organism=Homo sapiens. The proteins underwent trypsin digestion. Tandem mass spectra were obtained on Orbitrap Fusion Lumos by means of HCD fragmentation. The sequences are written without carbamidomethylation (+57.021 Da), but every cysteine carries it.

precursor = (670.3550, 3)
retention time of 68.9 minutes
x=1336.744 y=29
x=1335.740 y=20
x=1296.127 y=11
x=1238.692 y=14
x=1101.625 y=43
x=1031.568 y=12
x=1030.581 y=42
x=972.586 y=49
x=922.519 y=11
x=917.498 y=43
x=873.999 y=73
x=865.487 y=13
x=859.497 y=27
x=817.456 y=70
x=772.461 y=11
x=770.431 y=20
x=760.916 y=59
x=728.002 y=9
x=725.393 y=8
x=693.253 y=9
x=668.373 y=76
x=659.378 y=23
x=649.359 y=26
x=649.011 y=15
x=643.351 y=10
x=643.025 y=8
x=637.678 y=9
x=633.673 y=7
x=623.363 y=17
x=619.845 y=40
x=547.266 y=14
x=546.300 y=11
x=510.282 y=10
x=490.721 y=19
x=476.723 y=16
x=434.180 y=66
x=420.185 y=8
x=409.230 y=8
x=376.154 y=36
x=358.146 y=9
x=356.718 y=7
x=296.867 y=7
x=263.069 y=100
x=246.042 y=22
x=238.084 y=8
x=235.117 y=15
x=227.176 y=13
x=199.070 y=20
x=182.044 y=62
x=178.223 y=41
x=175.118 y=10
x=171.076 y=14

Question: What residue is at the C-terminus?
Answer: Residue: arginine (R).

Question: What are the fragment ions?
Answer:
- y1 +R, 175.118
- y3 +K[GG]E, 546.300
- y4 +L, 659.378
- y5 +L, 772.461
- y6 +S, 859.497
- y7 +L, 972.586
- y8 +E, 1101.625
- y9 +H, 1238.692
- y9++, 619.845
- y10 +P, 1335.740
- y10++, 668.373
- y11++ +N, 725.393
- y12++ +A, 760.916
- y13++ +L, 817.456
- y14++ +L, 873.999
- b2 +DM[Oxidation], 263.069
- b3 +L, 376.154
- y14-NH3++, 865.487
- b2-CH4SO, 199.070
- b3-H2O, 358.146
- int(LL), 227.176
- int(PH), 235.117
- y10 isotope, 1336.744

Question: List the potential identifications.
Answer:
1. DM[Oxidation]LLANPHELSLLK[GG]ER - high

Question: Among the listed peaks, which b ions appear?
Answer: b2 and b3.

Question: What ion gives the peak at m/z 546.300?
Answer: m/z: 546.300 | Ion: y3 | Description: the last 3 residues (KER), charge 1+